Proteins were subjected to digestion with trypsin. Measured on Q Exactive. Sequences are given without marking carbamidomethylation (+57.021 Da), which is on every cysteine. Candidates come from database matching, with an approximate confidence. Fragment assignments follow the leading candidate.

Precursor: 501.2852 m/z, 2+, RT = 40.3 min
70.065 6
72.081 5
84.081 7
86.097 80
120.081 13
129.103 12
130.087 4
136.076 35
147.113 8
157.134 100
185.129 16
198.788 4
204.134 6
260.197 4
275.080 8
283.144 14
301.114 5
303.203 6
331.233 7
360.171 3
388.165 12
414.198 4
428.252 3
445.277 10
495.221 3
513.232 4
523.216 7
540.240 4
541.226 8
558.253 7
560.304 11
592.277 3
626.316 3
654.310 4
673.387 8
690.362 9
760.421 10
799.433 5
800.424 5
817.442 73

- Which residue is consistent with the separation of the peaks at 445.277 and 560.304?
  The separation is 115.027, consistent with aspartate (D) at residue mass 115.027.

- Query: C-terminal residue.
  Lysine (K).

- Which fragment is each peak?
  147.113 = y1+ +K, 260.197 = y2+ +L, 331.233 = y3+ +A, 445.277 = y4+ +N, 560.304 = y5+ +D, 673.387 = y6+ +L, 760.421 = y7+ +S, 817.442 = y8+ +G, 185.129 = b2+ +AI, 129.103 = y1-H2O+, 130.087 = y1-NH3+, 428.252 = y4-NH3+, 799.433 = y8-H2O+, 654.310 = b7-NH3+, 157.134 = a2+, 301.114 = int DNA, 414.198 = int LDNA, 84.081 = imm. K-NH3, 86.097 = imm. L/I

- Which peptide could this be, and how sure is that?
    AIGSLDNALK: very strong, 99%